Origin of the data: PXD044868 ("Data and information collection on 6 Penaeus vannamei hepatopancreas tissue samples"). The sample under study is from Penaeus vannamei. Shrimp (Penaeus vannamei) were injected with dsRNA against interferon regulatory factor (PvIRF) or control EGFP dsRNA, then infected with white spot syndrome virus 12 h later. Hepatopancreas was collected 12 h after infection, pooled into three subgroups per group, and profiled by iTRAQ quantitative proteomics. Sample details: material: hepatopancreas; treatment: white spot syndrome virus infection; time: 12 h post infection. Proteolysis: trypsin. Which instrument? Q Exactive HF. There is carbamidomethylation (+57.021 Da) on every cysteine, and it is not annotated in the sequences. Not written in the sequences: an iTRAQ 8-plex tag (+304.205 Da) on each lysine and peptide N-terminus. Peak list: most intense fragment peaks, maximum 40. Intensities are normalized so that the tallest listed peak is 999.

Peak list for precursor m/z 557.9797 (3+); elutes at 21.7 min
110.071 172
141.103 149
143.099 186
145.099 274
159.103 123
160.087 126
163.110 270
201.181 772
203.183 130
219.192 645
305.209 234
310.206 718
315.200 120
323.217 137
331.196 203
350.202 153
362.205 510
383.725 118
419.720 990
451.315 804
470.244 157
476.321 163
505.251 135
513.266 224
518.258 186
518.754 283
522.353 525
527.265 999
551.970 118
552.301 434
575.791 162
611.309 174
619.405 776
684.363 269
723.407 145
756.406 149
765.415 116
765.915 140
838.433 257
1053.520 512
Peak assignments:
ion	m/z
intact tag	305.209
y3^2	310.206
b3^2	362.205
b4^2	419.720
y1	451.315
b5^2	470.244
b6-H2O^2	518.258
b6-NH3^2	518.754
y2	522.353
b6^2	527.265
precursor-H2O^3	551.970
precursor-NH3^3	552.301
b7^2	575.791
b8^2	611.309
y3	619.405
b3	723.407
b4	838.433
b6	1053.520
Candidate sequences: {"RFDDTNPAK": "99%"}
Modifications: only the fixed ones
Theoretical neutral mass: 1670.9201 Da
Cleavages seen: 6 of 8
Species: Penaeus vannamei
Observed mass: 1670.917 Da